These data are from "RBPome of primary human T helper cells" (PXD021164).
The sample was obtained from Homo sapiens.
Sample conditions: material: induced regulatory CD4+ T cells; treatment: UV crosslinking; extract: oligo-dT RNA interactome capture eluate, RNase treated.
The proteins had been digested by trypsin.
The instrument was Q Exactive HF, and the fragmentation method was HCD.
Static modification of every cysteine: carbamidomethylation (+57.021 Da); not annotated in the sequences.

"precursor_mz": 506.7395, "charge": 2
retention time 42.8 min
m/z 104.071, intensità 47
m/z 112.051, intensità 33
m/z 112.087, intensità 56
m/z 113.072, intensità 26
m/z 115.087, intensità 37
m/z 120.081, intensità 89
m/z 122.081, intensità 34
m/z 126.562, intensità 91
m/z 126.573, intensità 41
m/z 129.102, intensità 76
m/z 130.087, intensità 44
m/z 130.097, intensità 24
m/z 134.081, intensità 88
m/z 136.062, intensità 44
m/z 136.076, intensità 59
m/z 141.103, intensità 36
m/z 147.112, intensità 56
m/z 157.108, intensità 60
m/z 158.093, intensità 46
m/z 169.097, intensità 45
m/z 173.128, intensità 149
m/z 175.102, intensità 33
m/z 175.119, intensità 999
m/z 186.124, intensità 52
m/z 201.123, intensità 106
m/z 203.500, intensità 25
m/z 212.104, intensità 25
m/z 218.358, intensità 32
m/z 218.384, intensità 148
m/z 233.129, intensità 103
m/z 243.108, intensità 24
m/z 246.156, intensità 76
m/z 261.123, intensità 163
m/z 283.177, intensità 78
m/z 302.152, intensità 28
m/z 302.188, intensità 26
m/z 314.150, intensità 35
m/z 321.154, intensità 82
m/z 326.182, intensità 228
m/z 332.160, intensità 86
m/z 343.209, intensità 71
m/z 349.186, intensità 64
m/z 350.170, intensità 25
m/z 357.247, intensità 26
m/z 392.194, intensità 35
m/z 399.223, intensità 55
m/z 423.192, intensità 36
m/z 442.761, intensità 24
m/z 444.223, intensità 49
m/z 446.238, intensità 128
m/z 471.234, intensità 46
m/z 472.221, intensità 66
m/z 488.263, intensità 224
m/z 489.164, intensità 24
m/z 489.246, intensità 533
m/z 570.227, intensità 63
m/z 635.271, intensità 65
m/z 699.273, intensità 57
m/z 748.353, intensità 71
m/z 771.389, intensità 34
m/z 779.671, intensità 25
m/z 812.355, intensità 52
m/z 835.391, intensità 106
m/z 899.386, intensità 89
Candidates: {"ISLEM[+15.9949]M[+15.9949]EK": "90%"}
Theoretical neutral mass: 1011.4617 Da
Precursor error: +2.7 ppm
Matched intensity: 18%
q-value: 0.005
Protein: Methenyltetrahydrofolate synthase domain-containing protein (MTHFSD, Q2M296)
Species: Homo sapiens
Order not shown by the fragments: M6-E7
Interpreted peaks: y1-18 = 129.102 | y1-17 = 130.087 | y1 = 147.112 | a2 = 173.128 | b2 = 201.123 | y3 = 423.192 | y4 = 570.227 | y5-64 = 635.271 | y5 = 699.273 | y6-64 = 748.353 | y6 = 812.355 | y7-64 = 835.391 | y7 = 899.386